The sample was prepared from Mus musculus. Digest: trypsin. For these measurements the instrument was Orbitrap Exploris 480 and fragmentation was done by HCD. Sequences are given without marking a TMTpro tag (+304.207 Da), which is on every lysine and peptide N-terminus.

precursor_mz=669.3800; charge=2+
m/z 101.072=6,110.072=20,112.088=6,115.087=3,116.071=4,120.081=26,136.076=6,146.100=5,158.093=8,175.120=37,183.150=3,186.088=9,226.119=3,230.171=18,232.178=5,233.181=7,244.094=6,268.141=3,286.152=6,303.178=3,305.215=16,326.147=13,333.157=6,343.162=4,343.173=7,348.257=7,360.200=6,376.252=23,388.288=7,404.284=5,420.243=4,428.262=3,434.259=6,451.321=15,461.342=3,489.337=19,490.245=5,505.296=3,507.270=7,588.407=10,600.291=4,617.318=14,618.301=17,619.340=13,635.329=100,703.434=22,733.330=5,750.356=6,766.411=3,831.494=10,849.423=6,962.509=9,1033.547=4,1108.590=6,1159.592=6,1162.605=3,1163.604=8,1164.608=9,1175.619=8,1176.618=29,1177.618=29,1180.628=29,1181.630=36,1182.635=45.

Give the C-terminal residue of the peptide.
R, arginine.

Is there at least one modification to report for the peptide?
The answer is no.

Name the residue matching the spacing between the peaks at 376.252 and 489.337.
Spacing 113.085 -> leucine or isoleucine (L/I), residue mass 113.084.

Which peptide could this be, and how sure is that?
{"AIVDQFGQR": "99%"}

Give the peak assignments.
[(175.120, "y1"), (303.178, "y2"), (360.200, "y3"), (507.270, "y4"), (635.329, "y5"), (750.356, "y6"), (849.423, "y7"), (962.509, "y8"), (376.252, "b1"), (489.337, "b2"), (588.407, "b3"), (703.434, "b4"), (831.494, "b5"), (158.093, "y1-NH3"), (286.152, "y2-NH3"), (343.173, "y3-NH3"), (490.245, "y4-NH3"), (618.301, "y5-NH3"), (733.330, "y6-NH3"), (348.257, "a1"), (461.342, "a2"), (186.088, "internal GQ"), (244.094, "internal DQ"), (333.157, "internal QFG"), (343.162, "internal VDQ"), (101.072, "Imm-Q"), (112.088, "Imm-R-NH3"), (120.081, "Imm-F"), (305.215, "intact tag")]

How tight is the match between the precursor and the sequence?
The deviation from the calculated m/z of 669.3785 is +2.3 ppm.

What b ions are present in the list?
b1, b2, b3, b4 and b5.